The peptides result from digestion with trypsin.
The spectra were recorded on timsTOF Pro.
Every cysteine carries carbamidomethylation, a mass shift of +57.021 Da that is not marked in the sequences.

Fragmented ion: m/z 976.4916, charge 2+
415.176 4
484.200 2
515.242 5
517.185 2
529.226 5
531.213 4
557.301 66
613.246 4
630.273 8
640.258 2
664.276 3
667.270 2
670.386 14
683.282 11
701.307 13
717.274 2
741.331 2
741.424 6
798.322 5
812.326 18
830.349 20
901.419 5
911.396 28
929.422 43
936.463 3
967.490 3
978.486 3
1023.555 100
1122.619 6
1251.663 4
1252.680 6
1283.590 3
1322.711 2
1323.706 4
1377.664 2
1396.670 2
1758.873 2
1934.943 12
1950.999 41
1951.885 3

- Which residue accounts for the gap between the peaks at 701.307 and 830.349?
  They sit 129.042 apart, and that matches glutamate (E) (residue mass 129.043).

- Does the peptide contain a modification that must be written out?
  No, nothing to report.

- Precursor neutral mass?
  A neutral mass of 1950.969 Da follows from (m/z − 1.00728) × 2.

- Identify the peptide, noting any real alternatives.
  DALDNTAEVPNAALPEGVR
Est. probability: 0.99
Runners-up: none found

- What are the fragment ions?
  [(415.176, "b4"), (529.226, "b5"), (557.301, "y5"), (613.246, "b6-NH3"), (630.273, "b6"), (670.386, "y6"), (701.307, "b7"), (741.424, "y7"), (830.349, "b8"), (901.419, "a9"), (911.396, "b9-H2O"), (929.422, "b9"), (967.490, "prec-H2O(2+)"), (1023.555, "y10"), (1122.619, "y11"), (1251.663, "y12"), (1322.711, "y13"), (1377.664, "b14-H2O")]

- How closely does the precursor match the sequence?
  Against the calculated m/z of 976.4896, the error is +2.0 ppm.

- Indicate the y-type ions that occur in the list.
  y5, y6, y7, y10, y11, y12 and y13.